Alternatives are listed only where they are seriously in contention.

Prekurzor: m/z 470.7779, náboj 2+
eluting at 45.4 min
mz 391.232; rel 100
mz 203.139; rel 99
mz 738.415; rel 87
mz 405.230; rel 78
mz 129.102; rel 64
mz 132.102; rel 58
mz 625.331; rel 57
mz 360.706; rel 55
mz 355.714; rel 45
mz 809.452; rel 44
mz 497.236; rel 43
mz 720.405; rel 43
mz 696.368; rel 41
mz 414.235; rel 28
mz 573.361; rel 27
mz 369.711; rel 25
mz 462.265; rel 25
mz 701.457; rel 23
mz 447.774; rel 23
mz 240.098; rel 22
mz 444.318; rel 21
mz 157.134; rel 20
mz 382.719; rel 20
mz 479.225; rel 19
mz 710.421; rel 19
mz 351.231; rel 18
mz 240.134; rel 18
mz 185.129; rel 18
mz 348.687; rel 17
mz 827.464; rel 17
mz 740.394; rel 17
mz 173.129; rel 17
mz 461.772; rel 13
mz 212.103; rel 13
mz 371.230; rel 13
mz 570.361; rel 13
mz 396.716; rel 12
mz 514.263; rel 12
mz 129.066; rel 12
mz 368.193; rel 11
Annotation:
m/z 132.102: y1 +L
m/z 203.139: y2 +A
m/z 444.318: y4 +KI
m/z 573.361: y5 +E
m/z 701.457: y6 +K
m/z 351.231: y6++
m/z 240.098: b2 +(pyro)-QQ
m/z 368.193: b3 +K
m/z 497.236: b4 +E
m/z 625.331: b5 +K
m/z 738.415: b6 +I
m/z 369.711: b6++
m/z 809.452: b7 +A
m/z 405.230: b7++
m/z 185.129: y2-H2O
m/z 479.225: b4-H2O
m/z 720.405: b6-H2O
m/z 360.706: b6-H2O++
m/z 396.716: b7-NH3++
m/z 212.103: a2
m/z 710.421: a6
m/z 461.772: precursor-H2O++
m/z 462.265: precursor-NH3++
m/z 371.230: EKI internal
Sequence: (pyro)-QQKEKIAL (prob. 0.99)
Modified residues: cyclisation to pyroglutamate on the N-terminus | Chemical formula: C42H73N11O13 | Calculated mass: 939.5389 Da | Matched intensity: 65% | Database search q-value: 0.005 | Species: Homo sapiens | Neutral mass: 939.541 Da

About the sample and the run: The sample was sourced from Homo sapiens. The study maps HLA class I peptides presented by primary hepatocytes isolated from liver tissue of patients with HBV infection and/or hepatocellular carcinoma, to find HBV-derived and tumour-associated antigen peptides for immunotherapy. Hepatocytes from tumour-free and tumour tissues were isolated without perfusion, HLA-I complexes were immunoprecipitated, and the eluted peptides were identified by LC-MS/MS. Conditions of this sample: extract: HLA-I bound peptides (immunoprecipitation). Digestion: none; peptides measured without protease treatment. Instrument = Orbitrap Fusion Lumos; fragmentation = HCD.